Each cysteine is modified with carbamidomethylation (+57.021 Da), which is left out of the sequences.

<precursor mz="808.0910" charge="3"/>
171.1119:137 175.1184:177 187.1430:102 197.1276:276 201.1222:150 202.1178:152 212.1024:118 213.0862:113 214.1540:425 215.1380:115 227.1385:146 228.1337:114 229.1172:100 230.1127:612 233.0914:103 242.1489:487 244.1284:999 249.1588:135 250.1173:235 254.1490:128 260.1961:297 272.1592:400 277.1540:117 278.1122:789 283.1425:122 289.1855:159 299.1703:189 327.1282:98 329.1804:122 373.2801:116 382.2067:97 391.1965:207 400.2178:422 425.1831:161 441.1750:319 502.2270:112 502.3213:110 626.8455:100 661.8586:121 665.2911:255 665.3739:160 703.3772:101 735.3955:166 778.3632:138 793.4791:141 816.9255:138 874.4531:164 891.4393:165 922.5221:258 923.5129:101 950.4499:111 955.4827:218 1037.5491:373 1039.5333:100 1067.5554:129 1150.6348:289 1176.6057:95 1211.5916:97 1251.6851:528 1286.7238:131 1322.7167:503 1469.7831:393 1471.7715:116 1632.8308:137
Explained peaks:
- y10, 1251.6851
- y11, 1322.7167
- b4, 400.2178
- b3, 272.1592
- y12, 1469.7831
- y8, 1037.5491
- YNY internal, 441.1750
- y2, 260.1961
- y9, 1150.6348
- y7, 922.5221
- y15++, 955.4827
- IYN internal, 391.1965
- GIQ internal, 299.1703
- y12++, 735.3955
- NYF internal, 425.1831
- y6, 793.4791
- y13++, 816.9255
- b3-H2O, 254.1490
- y11++, 661.8586
- y3, 373.2801
- y4, 502.3213
- y3++, 187.1430
- b4-H2O, 382.2067
Possible identities:
1) TGIQIYNYFATLDEKYEILK (very strong)
Modifications: none
Explained intensity: 41%
Protein's organism: Phaeodactylum tricornutum

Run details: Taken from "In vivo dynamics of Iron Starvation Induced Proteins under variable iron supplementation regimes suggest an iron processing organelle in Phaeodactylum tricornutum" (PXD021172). Source organism: Phaeodactylum tricornutum. Conditions of this sample: material: cells. Cleavage enzyme: trypsin. Data were collected on Q Exactive Plus.